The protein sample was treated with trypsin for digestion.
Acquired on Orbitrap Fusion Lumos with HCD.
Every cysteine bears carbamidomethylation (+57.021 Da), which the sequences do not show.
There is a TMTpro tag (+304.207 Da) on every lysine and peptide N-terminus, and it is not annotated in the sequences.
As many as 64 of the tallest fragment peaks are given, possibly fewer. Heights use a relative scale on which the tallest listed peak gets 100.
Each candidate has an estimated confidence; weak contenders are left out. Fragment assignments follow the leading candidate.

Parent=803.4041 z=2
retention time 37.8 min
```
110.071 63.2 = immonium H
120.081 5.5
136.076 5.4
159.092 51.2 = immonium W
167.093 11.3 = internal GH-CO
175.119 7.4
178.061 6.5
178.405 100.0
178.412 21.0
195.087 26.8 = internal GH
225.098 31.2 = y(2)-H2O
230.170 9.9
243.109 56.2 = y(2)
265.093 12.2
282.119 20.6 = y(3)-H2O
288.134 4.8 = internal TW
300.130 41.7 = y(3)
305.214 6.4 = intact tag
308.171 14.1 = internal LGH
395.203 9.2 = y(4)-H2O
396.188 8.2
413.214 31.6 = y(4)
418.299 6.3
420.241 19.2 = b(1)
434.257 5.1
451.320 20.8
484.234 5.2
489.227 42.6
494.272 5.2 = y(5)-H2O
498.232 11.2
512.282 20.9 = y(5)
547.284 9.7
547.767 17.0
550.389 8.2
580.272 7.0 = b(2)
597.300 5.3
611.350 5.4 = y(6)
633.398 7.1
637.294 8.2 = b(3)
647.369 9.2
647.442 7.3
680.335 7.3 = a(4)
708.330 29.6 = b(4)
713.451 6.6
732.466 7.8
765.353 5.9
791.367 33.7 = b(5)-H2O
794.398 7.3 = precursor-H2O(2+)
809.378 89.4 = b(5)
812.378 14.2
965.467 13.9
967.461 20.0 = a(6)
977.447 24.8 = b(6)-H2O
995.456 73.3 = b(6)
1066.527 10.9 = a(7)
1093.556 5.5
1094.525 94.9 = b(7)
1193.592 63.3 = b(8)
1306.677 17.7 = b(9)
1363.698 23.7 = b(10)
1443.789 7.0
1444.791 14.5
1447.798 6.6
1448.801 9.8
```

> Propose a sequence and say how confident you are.
DCGATWVVLGHS, 99%

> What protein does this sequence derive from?
Triosephosphate isomerase (TPI1, P60174), residues 86 to 97.

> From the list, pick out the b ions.
b1, b2, b3, b4, b5, b6, b7, b8, b9 and b10.

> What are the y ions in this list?
y2, y3, y4, y5 and y6.

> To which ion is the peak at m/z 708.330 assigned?
m/z 708.330 is labelled b(4), which refers to the first 4 residues (DCGA), charge 1+.